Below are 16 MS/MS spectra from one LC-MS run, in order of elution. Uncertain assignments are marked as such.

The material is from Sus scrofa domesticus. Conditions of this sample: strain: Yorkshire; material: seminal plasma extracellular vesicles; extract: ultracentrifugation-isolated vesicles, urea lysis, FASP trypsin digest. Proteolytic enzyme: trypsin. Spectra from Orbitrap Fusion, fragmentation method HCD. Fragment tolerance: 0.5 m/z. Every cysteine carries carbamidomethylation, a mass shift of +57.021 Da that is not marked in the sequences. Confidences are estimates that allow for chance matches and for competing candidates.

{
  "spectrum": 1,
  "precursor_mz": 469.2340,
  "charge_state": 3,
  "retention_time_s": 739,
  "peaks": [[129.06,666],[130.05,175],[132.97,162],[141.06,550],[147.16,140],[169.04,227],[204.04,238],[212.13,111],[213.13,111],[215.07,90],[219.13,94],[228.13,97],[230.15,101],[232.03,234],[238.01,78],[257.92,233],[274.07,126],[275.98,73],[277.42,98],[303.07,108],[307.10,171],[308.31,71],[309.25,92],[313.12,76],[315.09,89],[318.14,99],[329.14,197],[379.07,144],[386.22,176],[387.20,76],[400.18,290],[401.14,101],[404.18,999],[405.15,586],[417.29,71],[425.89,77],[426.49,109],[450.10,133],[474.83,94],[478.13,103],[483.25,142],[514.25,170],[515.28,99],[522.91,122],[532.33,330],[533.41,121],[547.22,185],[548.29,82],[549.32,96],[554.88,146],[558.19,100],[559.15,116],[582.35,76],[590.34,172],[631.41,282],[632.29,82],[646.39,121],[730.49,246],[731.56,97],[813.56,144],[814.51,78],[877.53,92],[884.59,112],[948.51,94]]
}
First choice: GAPACAM[+15.9949]VVKPCK with an M+1 precursor, firm
Matched intensity: 36%
What each peak is:
- 147.16: y1+
- 307.10: y2+
- 404.18: y3+
- 532.33: y4+
- 631.41: y5+
- 730.49: y6+
- 877.53: y7+
- 948.51: y8+
- 474.83: y8++
- 554.88: y9++
- 590.34: y10++
- 129.06: b2+
- 386.22: y3-H2O+
- 533.41: y4+ M+1
- 632.29: y5+ M+1
- 731.56: y6+ M+1

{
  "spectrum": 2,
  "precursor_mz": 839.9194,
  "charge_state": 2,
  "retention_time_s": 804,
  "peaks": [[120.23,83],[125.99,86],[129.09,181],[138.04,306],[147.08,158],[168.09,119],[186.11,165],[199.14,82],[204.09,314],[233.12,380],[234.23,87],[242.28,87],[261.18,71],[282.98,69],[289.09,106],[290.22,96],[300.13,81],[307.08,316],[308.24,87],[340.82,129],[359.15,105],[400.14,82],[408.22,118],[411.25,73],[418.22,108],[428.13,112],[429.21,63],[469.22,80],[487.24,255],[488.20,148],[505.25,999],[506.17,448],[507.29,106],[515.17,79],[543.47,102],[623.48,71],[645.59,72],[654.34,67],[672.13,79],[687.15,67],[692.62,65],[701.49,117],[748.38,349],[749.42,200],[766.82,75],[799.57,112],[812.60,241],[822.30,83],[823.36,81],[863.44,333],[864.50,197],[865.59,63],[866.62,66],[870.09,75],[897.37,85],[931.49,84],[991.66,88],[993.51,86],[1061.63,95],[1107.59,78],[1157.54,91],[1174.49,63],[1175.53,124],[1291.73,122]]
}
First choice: FIQGNQKN[+0.9840]GSVPTCK, firm
Matched intensity: 48% | Protein: Unconventional myosin-Ib (MYO1B, A0A8D0SUA8) | Residues: 1110-1124
What each peak is:
- 147.08: y1+
- 307.08: y2+
- 408.22: y3+
- 505.25: y4+
- 748.38: y7+
- 863.44: y8+
- 261.18: b2+
- 931.49: b8+
- 1174.49: b11+
- 129.09: y1-H2O+
- 289.09: y2-H2O+
- 1157.54: b11-NH3+
- 233.12: a2+
- 418.22: a4+
- 487.24: y4-H2O+ or y9-H2O++
- 506.17: y4+ M+1
- 749.42: y7+ M+1
- 864.50: y8+ M+1

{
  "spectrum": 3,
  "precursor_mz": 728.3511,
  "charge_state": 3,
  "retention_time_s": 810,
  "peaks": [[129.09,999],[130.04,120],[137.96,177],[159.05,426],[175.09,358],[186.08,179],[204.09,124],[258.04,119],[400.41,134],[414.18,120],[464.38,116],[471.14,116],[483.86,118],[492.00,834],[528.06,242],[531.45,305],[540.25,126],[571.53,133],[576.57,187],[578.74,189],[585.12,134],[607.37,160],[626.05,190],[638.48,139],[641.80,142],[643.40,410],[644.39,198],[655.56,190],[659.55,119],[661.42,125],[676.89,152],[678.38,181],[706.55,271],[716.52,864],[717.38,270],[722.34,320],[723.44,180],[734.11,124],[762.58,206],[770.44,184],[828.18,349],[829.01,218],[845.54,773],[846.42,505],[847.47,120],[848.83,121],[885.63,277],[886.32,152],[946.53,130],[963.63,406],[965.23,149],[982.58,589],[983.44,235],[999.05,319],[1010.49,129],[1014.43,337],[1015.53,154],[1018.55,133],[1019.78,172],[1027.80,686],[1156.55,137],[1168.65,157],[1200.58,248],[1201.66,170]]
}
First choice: KGAGVDDQENWHEGKENIR with an M+1 precursor, firm
Matched intensity: 71%
What each peak is:
- 175.09: y1+
- 531.45: y4+
- 659.55: y5+
- 716.52: y6+
- 845.54: y7+
- 982.58: y8+
- 492.00: y8++
- 1168.65: y9+
- 585.12: y9++
- 641.80: y10++
- 706.55: y11++
- 770.44: y12++
- 828.18: y13++
- 885.63: y14++
- 963.63: y16++
- 999.05: y17++
- 1027.80: y18++
- 186.08: b2+
- 129.09: b3++
- 643.40: b7+
- 1014.43: b10+
- 1200.58: b11+
- 734.11: b13++
- 762.58: b14++
- 722.34: prec-H2O+++
- 159.05: Imm-W
- 644.39: b7+ M+1
- 717.38: y6+ M+1
- 846.42: y7+ M+1
- 983.44: y8+ M+1
- 1015.53: b10+ M+1
- 1201.66: b11+ M+1

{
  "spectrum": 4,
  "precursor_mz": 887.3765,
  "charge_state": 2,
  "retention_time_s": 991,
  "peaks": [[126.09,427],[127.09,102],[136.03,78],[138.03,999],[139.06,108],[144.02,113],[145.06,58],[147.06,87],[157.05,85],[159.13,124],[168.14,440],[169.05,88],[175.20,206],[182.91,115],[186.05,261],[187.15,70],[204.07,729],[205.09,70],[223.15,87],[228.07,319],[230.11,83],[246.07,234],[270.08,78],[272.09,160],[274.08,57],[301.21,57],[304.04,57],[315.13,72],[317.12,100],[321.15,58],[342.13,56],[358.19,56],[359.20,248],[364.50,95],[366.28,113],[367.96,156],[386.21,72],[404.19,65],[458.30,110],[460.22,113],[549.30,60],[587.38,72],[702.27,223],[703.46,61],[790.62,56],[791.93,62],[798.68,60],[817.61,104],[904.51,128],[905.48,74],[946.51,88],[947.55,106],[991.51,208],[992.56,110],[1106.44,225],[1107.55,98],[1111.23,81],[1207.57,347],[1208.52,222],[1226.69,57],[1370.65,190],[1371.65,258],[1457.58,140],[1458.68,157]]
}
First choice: SSAASYTDSSDDEVSPR, firm
Matched intensity: 43%
What each peak is:
- 272.09: y2+
- 359.20: y3+
- 458.30: y4+
- 587.38: y5+
- 702.27: y6+
- 817.61: y7+
- 904.51: y8+
- 991.51: y9+
- 1106.44: y10+
- 1207.57: y11+
- 1370.65: y12+
- 1457.58: y13+
- 246.07: b3+
- 317.12: b4+
- 404.19: b5+
- 342.13: y3-NH3+
- 228.07: b3-H2O+
- 386.21: b5-H2O+
- 549.30: b6-H2O+
- 147.06: a2+
- 157.05: b2-H2O+ or y1-H2O+
- 175.20: y1+ or b2+
- 136.03: Imm-Y
- 703.46: y6+ M+1
- 905.48: y8+ M+1
- 992.56: y9+ M+1
- 1107.55: y10+ M+1
- 1208.52: y11+ M+1
- 1458.68: y13+ M+1

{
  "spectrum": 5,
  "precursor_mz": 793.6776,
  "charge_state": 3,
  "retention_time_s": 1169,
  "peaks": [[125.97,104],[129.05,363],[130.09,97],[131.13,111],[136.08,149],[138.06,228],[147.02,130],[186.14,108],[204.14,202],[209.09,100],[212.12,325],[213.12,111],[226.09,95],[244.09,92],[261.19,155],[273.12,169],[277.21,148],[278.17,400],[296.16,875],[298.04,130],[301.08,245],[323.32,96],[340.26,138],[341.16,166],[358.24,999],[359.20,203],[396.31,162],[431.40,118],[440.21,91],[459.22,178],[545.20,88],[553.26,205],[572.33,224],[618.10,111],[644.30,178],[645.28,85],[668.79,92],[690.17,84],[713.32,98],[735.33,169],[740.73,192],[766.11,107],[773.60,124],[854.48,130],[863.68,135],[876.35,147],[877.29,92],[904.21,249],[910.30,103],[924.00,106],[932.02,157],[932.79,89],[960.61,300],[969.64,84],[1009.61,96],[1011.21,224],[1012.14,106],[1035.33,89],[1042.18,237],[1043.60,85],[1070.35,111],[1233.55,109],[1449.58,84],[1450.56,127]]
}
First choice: SAHYLYICHYCHEGNDPNK with an M+1 precursor, firm
Matched intensity: 55% | Protein: Cysteine rich secretory protein 1 (CRISP1, A0A8D0S0L0) | Residues: 166-184
What each peak is:
- 147.02: y1+
- 261.19: y2+
- 358.24: y3+
- 644.30: y6+
- 910.30: y8+
- 1070.35: y9+
- 1233.55: y10+
- 766.11: y12++
- 904.21: y14++
- 960.61: y15++
- 1042.18: y16++
- 740.73: y17+++
- 296.16: b3+
- 459.22: b4+
- 572.33: b5+
- 735.33: b6+
- 1011.21: b16++
- 129.05: y1-H2O+
- 340.26: y3-H2O+
- 341.16: y3-NH3+
- 278.17: b3-H2O+
- 131.13: a2+ or y2++
- 136.08: Imm-Y
- 359.20: y3+ M+1
- 645.28: y6+ M+1

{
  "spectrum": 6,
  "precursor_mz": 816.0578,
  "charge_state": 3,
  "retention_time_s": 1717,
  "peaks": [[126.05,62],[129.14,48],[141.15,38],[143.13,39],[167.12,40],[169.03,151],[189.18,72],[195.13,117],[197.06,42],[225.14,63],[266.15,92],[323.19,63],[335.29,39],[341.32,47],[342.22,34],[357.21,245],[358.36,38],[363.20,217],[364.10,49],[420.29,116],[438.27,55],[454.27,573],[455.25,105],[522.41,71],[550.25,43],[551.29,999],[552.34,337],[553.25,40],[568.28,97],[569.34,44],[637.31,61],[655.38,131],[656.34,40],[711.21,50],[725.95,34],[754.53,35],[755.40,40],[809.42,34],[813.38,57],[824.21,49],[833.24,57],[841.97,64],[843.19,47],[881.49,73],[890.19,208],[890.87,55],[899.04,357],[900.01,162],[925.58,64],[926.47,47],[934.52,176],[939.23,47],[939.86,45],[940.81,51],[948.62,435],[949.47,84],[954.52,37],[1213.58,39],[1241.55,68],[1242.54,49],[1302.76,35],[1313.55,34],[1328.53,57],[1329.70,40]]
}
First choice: ETSLHSPSN[+0.9840]TSTSHSQGGVPPPAGI, fair; alternatively ETSLHSPSNTSTSHSQ[+0.9840]GGVPPPAGI, speculative
Too few site-determining ions to place the modification firmly.
What each peak is (top candidate):
- 189.18: y2+
- 357.21: y4+
- 454.27: y5+
- 551.29: y6+
- 568.28: b5+
- 655.38: b6+
- 420.29: b8++
- 954.52: b9+
- 841.97: b16++
- 899.04: b18++
- 948.62: b19++
- 637.31: b6-H2O+
- 1313.55: b13-NH3+
- 890.19: b18-H2O++
- 358.36: y4+ M+1
- 455.25: y5+ M+1
- 552.34: y6+ M+1
- 569.34: b5+ M+1
- 656.34: b6+ M+1

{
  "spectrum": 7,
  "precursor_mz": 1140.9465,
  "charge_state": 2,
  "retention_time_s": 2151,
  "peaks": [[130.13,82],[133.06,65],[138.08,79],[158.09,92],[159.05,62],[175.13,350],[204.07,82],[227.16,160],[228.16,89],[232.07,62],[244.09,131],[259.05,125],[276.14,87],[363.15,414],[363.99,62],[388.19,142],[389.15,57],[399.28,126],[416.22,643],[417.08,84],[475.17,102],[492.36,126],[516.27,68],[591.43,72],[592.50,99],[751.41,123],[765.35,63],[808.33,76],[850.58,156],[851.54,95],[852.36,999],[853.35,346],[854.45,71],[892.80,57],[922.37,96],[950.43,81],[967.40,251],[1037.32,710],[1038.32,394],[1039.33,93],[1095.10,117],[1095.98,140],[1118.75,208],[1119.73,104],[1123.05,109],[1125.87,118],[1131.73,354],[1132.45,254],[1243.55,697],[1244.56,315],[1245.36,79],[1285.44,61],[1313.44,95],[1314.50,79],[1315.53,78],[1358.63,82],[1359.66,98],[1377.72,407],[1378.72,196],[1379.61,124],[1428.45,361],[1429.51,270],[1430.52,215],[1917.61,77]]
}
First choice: SRGDCCWDFEDTCVESTR with an M+1 precursor, firm
Matched intensity: 70%
What each peak is:
- 175.13: y1+
- 276.14: y2+
- 363.15: y3+
- 492.36: y4+
- 591.43: y5+
- 751.41: y6+
- 852.36: y7+
- 967.40: y8+
- 1243.55: y10+
- 1358.63: y11+
- 244.09: b2+
- 416.22: b4+
- 922.37: b7+
- 1037.32: b8+
- 1313.44: b10+
- 1428.45: b11+
- 765.35: b12++
- 1917.61: b15+
- 158.09: y1-NH3+
- 259.05: y2-NH3+
- 475.17: y4-NH3+
- 227.16: b2-NH3+
- 399.28: b4-NH3+
- 388.19: a4+
- 1285.44: a10+
- 950.43: y8-NH3+ or b15-H2O++
- 1131.73: prec-H2O++
- 363.99: y3+ M+1
- 417.08: b4+ M+1
- 853.35: y7+ M+1
- 1038.32: b8+ M+1
- 1244.56: y10+ M+1
- 1314.50: b10+ M+1
- 1429.51: b11+ M+1

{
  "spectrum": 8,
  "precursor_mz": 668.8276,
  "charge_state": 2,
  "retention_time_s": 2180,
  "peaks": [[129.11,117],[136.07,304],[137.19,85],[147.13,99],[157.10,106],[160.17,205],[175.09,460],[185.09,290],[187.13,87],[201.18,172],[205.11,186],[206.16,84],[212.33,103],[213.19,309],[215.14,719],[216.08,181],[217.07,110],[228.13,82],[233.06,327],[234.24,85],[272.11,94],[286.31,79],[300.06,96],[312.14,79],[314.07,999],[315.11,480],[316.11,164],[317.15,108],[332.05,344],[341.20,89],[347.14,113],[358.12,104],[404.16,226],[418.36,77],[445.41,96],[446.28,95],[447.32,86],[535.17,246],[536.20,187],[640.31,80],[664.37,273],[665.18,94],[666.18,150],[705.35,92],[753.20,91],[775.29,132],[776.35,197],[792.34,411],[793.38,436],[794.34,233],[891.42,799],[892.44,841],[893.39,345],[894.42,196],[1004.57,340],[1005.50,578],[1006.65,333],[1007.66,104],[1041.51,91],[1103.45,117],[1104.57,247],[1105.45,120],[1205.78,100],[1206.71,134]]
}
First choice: MTVIVQEMGGDR with an M+1 precursor, firm
Matched intensity: 42%
What each peak is:
- 175.09: y1+
- 347.14: y3+
- 404.16: y4+
- 535.17: y5+
- 664.37: y6+
- 792.34: y7+
- 891.42: y8+
- 1004.57: y9+
- 1103.45: y10+
- 233.06: b2+
- 332.05: b3+
- 157.10: y1-H2O+
- 272.11: y2-H2O+
- 775.29: y7-NH3+
- 215.14: b2-H2O+
- 314.07: b3-H2O+
- 205.11: a2+
- 665.18: y6+ M+1

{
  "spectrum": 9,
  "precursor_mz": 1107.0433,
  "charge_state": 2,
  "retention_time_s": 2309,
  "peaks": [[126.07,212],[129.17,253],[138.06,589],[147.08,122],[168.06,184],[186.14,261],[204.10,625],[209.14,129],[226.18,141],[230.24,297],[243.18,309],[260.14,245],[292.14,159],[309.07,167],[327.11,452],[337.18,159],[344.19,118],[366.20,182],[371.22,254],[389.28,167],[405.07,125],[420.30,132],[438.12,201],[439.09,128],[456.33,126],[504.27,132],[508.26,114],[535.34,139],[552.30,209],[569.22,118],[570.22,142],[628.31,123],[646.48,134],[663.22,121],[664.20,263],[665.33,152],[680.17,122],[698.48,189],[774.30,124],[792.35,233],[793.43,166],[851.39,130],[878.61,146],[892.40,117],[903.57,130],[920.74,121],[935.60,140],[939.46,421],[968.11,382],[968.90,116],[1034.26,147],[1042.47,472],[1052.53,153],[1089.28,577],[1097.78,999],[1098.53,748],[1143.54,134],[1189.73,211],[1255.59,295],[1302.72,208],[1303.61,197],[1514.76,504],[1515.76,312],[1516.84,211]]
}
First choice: EPTQNKPDLHLFQCDEIK with an M+1 precursor, firm
Matched intensity: 45%
What each peak is:
- 147.08: y1+
- 260.14: y2+
- 389.28: y3+
- 504.27: y4+
- 664.20: y5+
- 792.35: y6+
- 939.46: y7+
- 1052.53: y8+
- 1189.73: y9+
- 1302.72: y10+
- 1514.76: y12+
- 1042.47: y17++
- 456.33: b4+
- 570.22: b5+
- 698.48: b6+
- 129.17: y1-H2O+
- 243.18: y2-NH3+
- 371.22: y3-H2O+
- 209.14: b2-H2O+
- 552.30: b5-H2O+
- 892.40: b8-H2O+
- 1143.54: b10-NH3+
- 1255.59: b11-H2O+
- 1097.78: prec-H2O++
- 1303.61: y10+ M+1
- 1515.76: y12+ M+1

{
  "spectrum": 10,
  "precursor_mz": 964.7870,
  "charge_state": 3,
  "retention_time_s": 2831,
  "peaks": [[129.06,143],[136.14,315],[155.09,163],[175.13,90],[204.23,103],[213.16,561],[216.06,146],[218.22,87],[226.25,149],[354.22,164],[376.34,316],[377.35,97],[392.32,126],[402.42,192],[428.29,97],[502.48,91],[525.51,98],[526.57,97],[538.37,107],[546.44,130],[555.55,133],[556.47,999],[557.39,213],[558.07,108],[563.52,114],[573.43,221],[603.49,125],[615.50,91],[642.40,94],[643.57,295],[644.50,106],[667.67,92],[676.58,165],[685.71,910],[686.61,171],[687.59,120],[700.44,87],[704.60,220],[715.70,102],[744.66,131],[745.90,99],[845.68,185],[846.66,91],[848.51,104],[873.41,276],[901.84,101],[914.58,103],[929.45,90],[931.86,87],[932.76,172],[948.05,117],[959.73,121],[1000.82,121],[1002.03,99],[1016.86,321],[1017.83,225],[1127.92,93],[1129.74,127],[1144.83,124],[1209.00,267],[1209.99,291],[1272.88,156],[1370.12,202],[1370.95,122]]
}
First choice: TNPDYLGSLGEPDYPGAQGNTTSPGPSAK with an M+1 precursor, firm
Matched intensity: 45%
What each peak is:
- 218.22: y2+
- 402.42: y4+
- 556.47: y6+
- 643.57: y7+
- 744.66: y8+
- 845.68: y9+
- 959.73: y10+
- 1016.86: y11+
- 1144.83: y12+
- 1272.88: y14+
- 685.71: y15++
- 428.29: b4+
- 704.60: b6+
- 848.51: b8+
- 1129.74: b11-H2O+
- 676.58: a6+ or y15-H2O++
- 136.14: Imm-Y
- 557.39: y6+ M+1
- 644.50: y7+ M+1
- 846.66: y9+ M+1
- 1017.83: y11+ M+1

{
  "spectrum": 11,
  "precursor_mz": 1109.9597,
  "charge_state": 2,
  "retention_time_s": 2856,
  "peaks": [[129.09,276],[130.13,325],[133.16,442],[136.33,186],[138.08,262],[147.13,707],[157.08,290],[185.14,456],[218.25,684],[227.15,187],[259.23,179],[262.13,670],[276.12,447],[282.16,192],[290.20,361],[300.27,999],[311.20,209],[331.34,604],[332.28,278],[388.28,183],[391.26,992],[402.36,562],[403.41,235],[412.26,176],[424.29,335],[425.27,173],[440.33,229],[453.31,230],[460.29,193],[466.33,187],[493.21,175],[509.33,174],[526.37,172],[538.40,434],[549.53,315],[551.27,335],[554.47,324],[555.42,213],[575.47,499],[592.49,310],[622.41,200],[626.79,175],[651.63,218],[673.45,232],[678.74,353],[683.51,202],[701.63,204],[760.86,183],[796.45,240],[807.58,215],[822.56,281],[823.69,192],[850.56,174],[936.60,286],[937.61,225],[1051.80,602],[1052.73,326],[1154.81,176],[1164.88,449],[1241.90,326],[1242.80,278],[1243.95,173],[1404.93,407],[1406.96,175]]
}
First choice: TCEYFIYSGCDGN[+0.9840]LNNYK, speculative; alternatively TCEYFIYSGCDGNLNNYK with an M+1 precursor, speculative
Either deamidation, or the instrument picked a heavier isotope.
What each peak is (top candidate):
- 147.13: y1+
- 424.29: y3+
- 538.40: y4+
- 651.63: y5+
- 262.13: b2+
- 391.26: b3+
- 554.47: b4+
- 129.09: y1-H2O+
- 683.51: b5-H2O+
- 796.45: b6-H2O+
- 526.37: a4+
- 673.45: a5+
- 136.33: Imm-Y

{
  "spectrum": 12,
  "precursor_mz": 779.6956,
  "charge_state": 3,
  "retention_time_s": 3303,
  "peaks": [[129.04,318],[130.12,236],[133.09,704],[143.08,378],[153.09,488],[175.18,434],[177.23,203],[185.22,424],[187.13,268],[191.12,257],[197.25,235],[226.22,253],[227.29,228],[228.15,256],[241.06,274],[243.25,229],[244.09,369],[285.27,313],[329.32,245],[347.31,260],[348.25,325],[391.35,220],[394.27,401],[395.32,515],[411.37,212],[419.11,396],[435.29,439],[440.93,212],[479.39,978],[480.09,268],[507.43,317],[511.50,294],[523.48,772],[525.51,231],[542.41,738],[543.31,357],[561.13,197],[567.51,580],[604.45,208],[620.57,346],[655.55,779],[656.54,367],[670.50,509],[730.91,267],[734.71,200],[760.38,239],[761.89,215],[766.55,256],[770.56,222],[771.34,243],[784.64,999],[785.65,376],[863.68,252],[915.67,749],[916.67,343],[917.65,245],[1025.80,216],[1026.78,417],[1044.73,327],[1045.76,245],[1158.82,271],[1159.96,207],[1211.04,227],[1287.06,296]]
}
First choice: GQHALLNEGEENEMEIFGYR with an M+1 precursor, firm
Matched intensity: 37%
What each peak is:
- 175.18: y1+
- 395.32: y3+
- 542.41: y4+
- 655.55: y5+
- 784.64: y6+
- 1044.73: y8+
- 1158.82: y9+
- 394.27: b4+
- 507.43: b5+
- 620.57: b6+
- 734.71: b7+
- 863.68: b8+
- 766.55: y6-H2O+
- 525.51: b10++ or y4-NH3+
- 915.67: y7+ or y15++
- 543.31: y4+ M+1
- 656.54: y5+ M+1
- 785.65: y6+ M+1
- 1045.76: y8+ M+1
- 1159.96: y9+ M+1

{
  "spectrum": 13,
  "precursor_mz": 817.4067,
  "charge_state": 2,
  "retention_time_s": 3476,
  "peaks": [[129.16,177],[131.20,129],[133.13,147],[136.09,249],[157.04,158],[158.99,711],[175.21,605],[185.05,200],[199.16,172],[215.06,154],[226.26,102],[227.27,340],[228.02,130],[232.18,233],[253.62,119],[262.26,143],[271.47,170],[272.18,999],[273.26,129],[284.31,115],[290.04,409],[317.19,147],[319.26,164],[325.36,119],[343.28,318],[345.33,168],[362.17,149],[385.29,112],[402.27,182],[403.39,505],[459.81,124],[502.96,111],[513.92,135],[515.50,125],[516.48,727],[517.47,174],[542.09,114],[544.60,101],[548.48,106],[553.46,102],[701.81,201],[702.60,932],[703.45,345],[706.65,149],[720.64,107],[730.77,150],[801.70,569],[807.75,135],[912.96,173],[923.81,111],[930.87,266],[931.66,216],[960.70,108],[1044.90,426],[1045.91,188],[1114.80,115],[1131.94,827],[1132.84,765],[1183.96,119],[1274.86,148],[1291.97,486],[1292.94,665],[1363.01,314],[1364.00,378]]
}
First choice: SALACSNEVWLLN[+0.9840]R, firm
Matched intensity: 50%
What each peak is:
- 175.21: y1+
- 290.04: y2+
- 403.39: y3+
- 516.48: y4+
- 702.60: y5+
- 801.70: y6+
- 930.87: y7+
- 1044.90: y8+
- 1131.94: y9+
- 1291.97: y10+
- 1363.01: y11+
- 272.18: b3+
- 343.28: b4+
- 385.29: y3-H2O+
- 1114.80: y9-NH3+
- 325.36: b4-H2O+
- 131.20: a2+
- 517.47: y4+ M+1
- 703.45: y5+ M+1
- 1045.91: y8+ M+1

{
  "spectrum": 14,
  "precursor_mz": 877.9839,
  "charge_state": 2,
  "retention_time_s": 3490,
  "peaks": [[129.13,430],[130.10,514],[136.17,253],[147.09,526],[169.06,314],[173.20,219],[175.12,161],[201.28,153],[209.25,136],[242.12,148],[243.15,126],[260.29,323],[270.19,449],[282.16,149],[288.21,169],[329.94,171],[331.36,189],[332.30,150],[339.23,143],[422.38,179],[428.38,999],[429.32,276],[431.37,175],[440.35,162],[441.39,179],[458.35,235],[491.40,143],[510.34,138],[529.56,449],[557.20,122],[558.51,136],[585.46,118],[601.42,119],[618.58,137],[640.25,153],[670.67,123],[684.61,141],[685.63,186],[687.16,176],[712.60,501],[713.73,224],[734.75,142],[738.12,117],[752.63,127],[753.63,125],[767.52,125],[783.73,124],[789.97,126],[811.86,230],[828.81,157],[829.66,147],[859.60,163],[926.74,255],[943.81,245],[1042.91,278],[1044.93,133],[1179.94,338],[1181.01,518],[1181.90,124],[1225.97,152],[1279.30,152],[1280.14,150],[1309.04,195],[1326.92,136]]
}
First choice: SSISTVHVDWLTPAIK with an M+1 precursor, firm
Matched intensity: 48% | Protein: Claudin 23 (CLDN23, A0A4X1TR86) | Residues: 203-218
What each peak is:
- 331.36: y3+
- 428.38: y4+
- 529.56: y5+
- 828.81: y7+
- 943.81: y8+
- 1042.91: y9+
- 1179.94: y10+
- 640.25: y11++
- 175.12: b2+
- 288.21: b3+
- 712.60: b7+
- 926.74: b9+
- 1225.97: b11+
- 1326.92: b12+
- 129.13: y1-H2O+
- 270.19: b3-H2O+
- 458.35: b5-H2O+
- 684.61: a7+
- 147.09: y1+ or a2+
- 260.29: y2+ or a3+
- 429.32: y4+ M+1
- 713.73: b7+ M+1

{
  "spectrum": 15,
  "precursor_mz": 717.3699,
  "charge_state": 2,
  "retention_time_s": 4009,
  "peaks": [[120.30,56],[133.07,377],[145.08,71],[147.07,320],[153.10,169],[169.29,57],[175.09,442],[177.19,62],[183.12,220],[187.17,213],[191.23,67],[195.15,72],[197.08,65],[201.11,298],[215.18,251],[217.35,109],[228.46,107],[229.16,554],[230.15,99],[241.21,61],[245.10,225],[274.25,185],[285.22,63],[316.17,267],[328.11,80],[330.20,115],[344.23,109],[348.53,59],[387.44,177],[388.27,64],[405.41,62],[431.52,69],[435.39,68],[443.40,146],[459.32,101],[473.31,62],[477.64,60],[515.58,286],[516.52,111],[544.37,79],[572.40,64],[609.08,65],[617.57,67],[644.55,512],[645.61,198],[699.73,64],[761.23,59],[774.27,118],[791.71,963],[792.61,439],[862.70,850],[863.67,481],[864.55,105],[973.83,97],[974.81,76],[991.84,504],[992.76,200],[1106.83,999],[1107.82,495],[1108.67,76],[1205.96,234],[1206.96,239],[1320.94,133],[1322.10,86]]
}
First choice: LN[+0.9840]VDEAFEQLVR, firm
Matched intensity: 64% | Protein: RAS related (RRAS, A0A8D0Q972) | Residues: 177-188
What each peak is:
- 175.09: y1+
- 274.25: y2+
- 387.44: y3+
- 515.58: y4+
- 644.55: y5+
- 791.71: y6+
- 862.70: y7+
- 991.84: y8+
- 1106.83: y9+
- 1205.96: y10+
- 1320.94: y11+
- 229.16: b2+
- 328.11: b3+
- 443.40: b4+
- 572.40: b5+
- 973.83: y8-H2O+
- 544.37: a5+
- 120.30: Imm-F
- 388.27: y3+ M+1
- 516.52: y4+ M+1
- 645.61: y5+ M+1
- 792.61: y6+ M+1
- 863.67: y7+ M+1
- 992.76: y8+ M+1
- 1107.82: y9+ M+1
- 1322.10: y11+ M+1

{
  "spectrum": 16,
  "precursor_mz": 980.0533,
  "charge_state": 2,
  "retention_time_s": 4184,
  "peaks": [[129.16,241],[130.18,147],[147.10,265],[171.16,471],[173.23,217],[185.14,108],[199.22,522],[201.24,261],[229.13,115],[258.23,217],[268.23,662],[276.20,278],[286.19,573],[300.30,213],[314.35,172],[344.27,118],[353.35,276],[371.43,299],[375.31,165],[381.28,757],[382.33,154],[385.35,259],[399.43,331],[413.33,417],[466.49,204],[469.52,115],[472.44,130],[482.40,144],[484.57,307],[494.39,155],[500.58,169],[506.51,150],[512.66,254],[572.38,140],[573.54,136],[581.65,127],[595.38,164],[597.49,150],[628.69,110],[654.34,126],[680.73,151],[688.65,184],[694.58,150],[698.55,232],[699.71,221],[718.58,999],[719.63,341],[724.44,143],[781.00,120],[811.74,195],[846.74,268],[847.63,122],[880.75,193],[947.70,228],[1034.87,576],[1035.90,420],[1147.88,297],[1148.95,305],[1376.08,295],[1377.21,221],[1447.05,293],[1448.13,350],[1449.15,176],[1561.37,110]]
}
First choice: VVSIIADLLSTKPDMVEK with an M+1 precursor, firm
Matched intensity: 59% | Protein: Unconventional myosin-Id (MYO1D, A0A0B8RTG1) | Residues: 296-313
What each peak is:
- 147.10: y1+
- 276.20: y2+
- 375.31: y3+
- 506.51: y4+
- 718.58: y6+
- 846.74: y7+
- 947.70: y8+
- 1034.87: y9+
- 1147.88: y10+
- 1376.08: y12+
- 688.65: y12++
- 1447.05: y13+
- 880.75: y16++
- 199.22: b2+
- 286.19: b3+
- 399.43: b4+
- 512.66: b5+
- 698.55: b7+
- 811.74: b8+
- 268.23: b3-H2O+
- 494.39: b5-H2O+
- 680.73: b7-H2O+
- 171.16: a2+
- 371.43: a4+
- 484.57: a5+
- 258.23: a3+ or y2-H2O+
- 719.63: y6+ M+1
- 847.63: y7+ M+1
- 1035.90: y9+ M+1
- 1377.21: y12+ M+1